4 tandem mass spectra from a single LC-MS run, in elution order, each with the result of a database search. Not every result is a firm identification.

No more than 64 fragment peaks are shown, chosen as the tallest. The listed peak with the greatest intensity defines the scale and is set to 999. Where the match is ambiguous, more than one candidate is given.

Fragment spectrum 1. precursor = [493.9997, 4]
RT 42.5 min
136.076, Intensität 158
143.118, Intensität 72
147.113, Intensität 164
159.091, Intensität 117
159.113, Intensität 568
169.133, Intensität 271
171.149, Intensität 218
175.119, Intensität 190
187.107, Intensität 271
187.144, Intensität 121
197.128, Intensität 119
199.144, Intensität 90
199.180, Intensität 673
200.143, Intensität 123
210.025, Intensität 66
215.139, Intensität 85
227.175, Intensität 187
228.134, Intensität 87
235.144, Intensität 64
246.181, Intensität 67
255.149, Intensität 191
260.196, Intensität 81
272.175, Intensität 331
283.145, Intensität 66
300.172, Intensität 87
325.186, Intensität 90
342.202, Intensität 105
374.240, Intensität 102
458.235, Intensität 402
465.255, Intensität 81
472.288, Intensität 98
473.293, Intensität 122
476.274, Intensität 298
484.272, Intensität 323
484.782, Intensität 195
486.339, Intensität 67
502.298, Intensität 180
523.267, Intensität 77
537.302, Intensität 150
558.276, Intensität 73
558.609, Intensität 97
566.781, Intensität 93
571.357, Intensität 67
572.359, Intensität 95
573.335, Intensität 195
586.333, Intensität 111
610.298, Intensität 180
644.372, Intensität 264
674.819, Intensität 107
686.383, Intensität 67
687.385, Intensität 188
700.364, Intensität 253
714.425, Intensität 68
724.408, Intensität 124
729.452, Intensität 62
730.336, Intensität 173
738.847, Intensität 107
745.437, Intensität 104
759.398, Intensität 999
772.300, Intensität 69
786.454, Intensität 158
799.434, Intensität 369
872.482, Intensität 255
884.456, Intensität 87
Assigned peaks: 159.091 = imm. W; 175.119 = y1; 272.175 = a2; 300.172 = b2; 458.235 = y4; 523.267 = y9^2; 558.276 = y15^3; 558.609 = y15^3 13C; 566.781 = y10^2; 586.333 = y5; 610.298 = y11^2; 674.819 = y12^2; 714.425 = y6; 730.336 = y13-NH3^2; 738.847 = y13^2
Possible sequences:
- WLPVQESSTDDKKPGER via the M+1 peak (90%)
Formula: C85H134N24O30
Calculated monoisotopic mass: 1970.9698 Da
Protein match: Signal peptidase complex subunit 1 (SPCS1, Q9Y6A9)
Taxon: Homo sapiens
Measured neutral mass: 1971.970 Da (M+1 peak)
Order not fixed by the main ion series: W1-L2, P3-V4, T9-D11, P14-E16

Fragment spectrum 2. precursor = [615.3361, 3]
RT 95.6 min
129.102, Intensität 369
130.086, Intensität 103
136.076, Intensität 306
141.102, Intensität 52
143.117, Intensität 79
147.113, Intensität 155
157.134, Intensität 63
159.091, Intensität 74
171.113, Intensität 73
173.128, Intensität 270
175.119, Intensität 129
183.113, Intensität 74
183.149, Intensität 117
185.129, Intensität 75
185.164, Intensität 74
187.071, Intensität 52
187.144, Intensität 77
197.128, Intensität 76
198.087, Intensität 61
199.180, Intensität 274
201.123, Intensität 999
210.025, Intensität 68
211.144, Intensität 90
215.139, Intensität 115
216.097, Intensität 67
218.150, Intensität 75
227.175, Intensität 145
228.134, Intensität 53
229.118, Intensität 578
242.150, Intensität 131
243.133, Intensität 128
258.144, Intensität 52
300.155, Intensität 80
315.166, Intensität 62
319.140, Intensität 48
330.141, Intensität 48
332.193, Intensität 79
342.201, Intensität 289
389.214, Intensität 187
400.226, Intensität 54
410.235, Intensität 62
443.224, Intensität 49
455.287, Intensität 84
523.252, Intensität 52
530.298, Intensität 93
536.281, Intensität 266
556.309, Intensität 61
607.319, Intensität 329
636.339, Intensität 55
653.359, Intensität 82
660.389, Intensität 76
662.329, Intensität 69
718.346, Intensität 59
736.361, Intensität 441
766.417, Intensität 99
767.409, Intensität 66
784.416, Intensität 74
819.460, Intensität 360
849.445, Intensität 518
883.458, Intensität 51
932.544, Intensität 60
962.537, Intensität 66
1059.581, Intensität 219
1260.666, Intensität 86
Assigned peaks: 129.102 = y1-H2O; 130.086 = y1-NH3; 147.113 = y1; 183.149 = int PL-CO; 198.087 = int QS-H2O; 199.180 = int II-CO; 201.123 = a2; 211.144 = int PL; 215.139 = int LE-CO; 216.097 = int QS; 218.150 = y2; 227.175 = int II; 229.118 = b2; 242.150 = int LQ; 243.133 = int LE; 315.166 = y3-NH3; 319.140 = int FGN; 330.141 = int QSN; 332.193 = y3; 342.201 = b3; 389.214 = y4; 443.224 = int LQSN; 455.287 = b4; 530.298 = y10^2; 536.281 = y5; 607.319 = y6; 718.346 = y7-H2O; 736.361 = y7; 784.416 = b7; 849.445 = y8; 962.537 = y9; 1059.581 = y10; 1260.666 = y12
Possible sequences:
- DIILQSNPLLEAFGNAK via the M+1 peak (90%)
Formula: C83H135N21O26
Calculated monoisotopic mass: 1841.9887 Da
Measured neutral mass: 1842.986 Da (M+1 peak)
Order not fixed by the main ion series: D1-I2, S6-N7

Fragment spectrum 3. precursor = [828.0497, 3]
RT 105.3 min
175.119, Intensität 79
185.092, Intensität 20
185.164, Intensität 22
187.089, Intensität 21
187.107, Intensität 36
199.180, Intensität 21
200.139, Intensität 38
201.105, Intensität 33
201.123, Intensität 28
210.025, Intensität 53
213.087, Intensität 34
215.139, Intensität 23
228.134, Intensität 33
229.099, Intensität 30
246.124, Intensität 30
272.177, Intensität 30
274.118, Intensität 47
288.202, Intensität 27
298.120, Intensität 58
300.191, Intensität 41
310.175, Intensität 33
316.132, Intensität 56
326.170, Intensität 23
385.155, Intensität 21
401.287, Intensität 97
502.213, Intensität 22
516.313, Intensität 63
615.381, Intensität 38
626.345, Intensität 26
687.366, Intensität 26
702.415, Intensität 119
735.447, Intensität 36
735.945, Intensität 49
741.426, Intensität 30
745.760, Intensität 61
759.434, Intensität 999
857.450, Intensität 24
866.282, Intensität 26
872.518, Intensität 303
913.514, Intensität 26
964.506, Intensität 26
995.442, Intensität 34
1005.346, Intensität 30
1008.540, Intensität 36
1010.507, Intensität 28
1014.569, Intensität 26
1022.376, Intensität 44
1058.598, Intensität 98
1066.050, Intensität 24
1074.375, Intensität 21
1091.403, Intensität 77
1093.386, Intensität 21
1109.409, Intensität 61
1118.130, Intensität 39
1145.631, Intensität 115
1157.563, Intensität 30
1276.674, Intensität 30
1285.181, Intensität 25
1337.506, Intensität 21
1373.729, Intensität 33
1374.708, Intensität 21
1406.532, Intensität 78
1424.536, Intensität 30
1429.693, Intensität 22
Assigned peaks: 175.119 = y1; 185.092 = int SP; 187.107 = int VS; 201.105 = int PM-CO; 229.099 = int PM; 274.118 = a2; 288.202 = y2; 298.120 = int SPM-H2O; 316.132 = int SPM; 401.287 = y3; 502.213 = int PMSW; 516.313 = y4; 615.381 = y5; 687.366 = y12^2; 702.415 = y6; 741.426 = y7-H2O; 759.434 = y7; 872.518 = y8; 1022.376 = b9; 1058.598 = y9; 1091.403 = b10-H2O; 1109.409 = b10; 1145.631 = y10; 1276.674 = y11; 1337.506 = b12; 1373.729 = y12; 1406.532 = b13-H2O; 1424.536 = b13
Possible sequences:
- WDN(+0.98)NYGDGVSPMSWIGSVDILR (50%)
- WDNN(+0.98)YGDGVSPMSWIGSVDILR (45%)
The fragments leave the site open.
Protein match: Protein-glutamine gamma-glutamyltransferase 2 (TGM2, P21980)
Taxon: Homo sapiens
Measured neutral mass: 2481.127 Da

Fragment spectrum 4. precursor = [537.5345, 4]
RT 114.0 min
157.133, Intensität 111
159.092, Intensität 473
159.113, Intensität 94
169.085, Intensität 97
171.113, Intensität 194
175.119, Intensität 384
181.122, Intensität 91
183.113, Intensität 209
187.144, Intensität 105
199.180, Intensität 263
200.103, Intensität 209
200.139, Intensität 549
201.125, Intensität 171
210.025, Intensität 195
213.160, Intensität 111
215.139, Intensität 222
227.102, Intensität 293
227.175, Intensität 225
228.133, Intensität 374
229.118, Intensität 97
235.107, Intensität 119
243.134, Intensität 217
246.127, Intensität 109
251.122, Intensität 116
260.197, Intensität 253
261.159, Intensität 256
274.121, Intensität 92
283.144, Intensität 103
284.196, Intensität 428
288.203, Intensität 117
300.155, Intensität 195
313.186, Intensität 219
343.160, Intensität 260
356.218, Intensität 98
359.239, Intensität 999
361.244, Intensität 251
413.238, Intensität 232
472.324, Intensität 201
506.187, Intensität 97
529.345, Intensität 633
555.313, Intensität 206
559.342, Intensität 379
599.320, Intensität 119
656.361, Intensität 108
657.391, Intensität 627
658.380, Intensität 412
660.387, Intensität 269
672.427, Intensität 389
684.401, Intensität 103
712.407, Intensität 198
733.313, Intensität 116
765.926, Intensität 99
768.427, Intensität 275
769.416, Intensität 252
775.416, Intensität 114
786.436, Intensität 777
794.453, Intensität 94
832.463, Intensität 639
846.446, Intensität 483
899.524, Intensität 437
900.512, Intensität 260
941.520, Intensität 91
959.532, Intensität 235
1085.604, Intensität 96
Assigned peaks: 175.119 = y1; 200.139 = a2; 228.133 = b2; 288.203 = y2; 300.155 = int LAD; 343.160 = b3; 359.239 = y3; 472.324 = y4; 506.187 = int DFQD; 529.345 = y5; 658.380 = y12^2; 660.387 = y6; 733.313 = b6; 775.416 = y7; 846.446 = y8; 941.520 = y9-H2O; 959.532 = y9
Possible sequences:
- NLDFQDVLDKLADMGIAIR (99%)
Formula: C94H155N25O30S
Calculated monoisotopic mass: 2146.1092 Da
Protein match: RNA-splicing ligase RtcB homolog (RTCB, Q9Y3I0)
Taxon: Homo sapiens
Measured neutral mass: 2146.109 Da
Order not fixed by the main ion series: N1-L2, F4-D6, L8-K10

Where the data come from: The sample comes from Homo sapiens. Sample details: material: lung tissue; clinical group: lung adenocarcinoma tumor; method: nanoLC-MS/MS, Q Exactive Plus, data-dependent, label-free. The peptides result from digestion with trypsin. Frag. method: HCD.